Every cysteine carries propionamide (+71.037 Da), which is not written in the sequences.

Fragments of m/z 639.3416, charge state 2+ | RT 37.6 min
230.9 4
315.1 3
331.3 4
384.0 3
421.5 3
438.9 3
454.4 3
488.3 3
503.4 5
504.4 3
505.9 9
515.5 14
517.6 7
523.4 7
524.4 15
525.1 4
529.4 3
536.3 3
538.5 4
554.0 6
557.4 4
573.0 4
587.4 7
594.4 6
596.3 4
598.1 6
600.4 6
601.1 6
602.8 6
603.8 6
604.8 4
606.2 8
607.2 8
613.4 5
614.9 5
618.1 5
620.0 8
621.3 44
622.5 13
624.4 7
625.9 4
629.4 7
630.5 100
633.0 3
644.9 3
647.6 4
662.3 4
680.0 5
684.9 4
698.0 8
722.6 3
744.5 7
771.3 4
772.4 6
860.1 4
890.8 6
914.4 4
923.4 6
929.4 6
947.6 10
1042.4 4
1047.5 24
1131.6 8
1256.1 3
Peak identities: 331.3 [y(3)], 488.3 [b(5)-H2O], 505.9 [b(5)], 515.5 [y(11)-H2O^2], 524.4 [y(11)^2], 630.5 [p-H2O^2], 662.3 [b(7)-H2O], 772.4 [y(8)], 947.6 [b(10)], 1047.5 [y(11)], 1131.6 [b(12)]
Possible peptides: {"VMTSSSSPGIALK": "90%"}
Modified residues: none
Calculated mass: 1276.6697 Da
Precursor error: -0.8 ppm
Matched intensity: 39%
Cleavages seen: 4 of 12
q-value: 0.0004
Source protein: 3-methyl-2-oxobutanoate dehydrogenase subunit VorB (CPZ25_019420, A0A4P9CEP2)
Organism: Eubacterium maltosivorans
Order not shown by the fragments: V1-M2, T3-S5, S6-I10, A11-L12

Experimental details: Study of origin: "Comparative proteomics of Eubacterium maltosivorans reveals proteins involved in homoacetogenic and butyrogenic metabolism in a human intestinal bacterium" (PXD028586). Sample from Eubacterium maltosivorans. Protease: trypsin. Data were collected with CID fragmentation on LTQ Orbitrap. Fragments were measured at unit resolution, so match them within 0.5 m/z.